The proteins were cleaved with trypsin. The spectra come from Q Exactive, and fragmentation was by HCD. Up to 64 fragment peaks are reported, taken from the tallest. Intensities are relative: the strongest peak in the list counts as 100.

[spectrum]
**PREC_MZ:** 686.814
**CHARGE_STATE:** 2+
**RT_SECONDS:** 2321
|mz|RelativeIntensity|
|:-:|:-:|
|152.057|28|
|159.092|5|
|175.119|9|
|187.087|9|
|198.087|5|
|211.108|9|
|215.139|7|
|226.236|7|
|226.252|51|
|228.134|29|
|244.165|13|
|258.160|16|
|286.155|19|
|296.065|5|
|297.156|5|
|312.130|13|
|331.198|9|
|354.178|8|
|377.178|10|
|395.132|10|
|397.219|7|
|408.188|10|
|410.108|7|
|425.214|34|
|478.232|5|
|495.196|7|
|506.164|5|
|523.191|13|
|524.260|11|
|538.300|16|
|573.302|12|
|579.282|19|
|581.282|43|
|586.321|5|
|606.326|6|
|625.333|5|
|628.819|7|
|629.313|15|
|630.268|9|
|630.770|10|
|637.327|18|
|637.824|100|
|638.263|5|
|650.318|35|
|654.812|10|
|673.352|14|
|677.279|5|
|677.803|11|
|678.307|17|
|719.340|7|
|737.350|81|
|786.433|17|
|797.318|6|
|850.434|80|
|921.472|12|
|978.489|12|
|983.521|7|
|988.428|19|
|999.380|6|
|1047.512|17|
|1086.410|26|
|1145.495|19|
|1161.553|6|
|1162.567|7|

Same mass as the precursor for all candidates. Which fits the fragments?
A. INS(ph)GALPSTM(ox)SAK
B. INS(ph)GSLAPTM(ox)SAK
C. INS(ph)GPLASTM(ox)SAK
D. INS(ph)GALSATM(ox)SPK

Best fit: D

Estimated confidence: 0.99
Peak assignments:
b2-NH3	211.108
b2	228.134
y2	244.165
S(ph)GA internal	296.065
b3-H3PO4	297.156
y3	331.198
b4-H3PO4	354.178
b3	395.132
NS(ph)GA internal	410.108
b5-H3PO4	425.214
y4	478.232
a5	495.196
b5-NH3	506.164
b5	523.191
y11-H3PO4(2+)	524.260
b6-H3PO4	538.300
y5	579.282
y12-H3PO4(2+)	581.282
y6-CH4SO	586.321
b7-H3PO4	625.333
y12(2+)	630.268
y12(2+) iso1	630.770
precursor-H3PO4(2+)	637.824
y6	650.318
precursor-CH4SO(2+)	654.812
y7-CH4SO	673.352
precursor-H2O(2+)	677.803
precursor-H2O(2+) iso1	678.307
y7-H2O	719.340
y7	737.350
y8-CH4SO	786.433
y8	850.434
y9	921.472
y10	978.489
y11-H3PO4	1047.512
y11	1145.495
y12-H3PO4	1161.553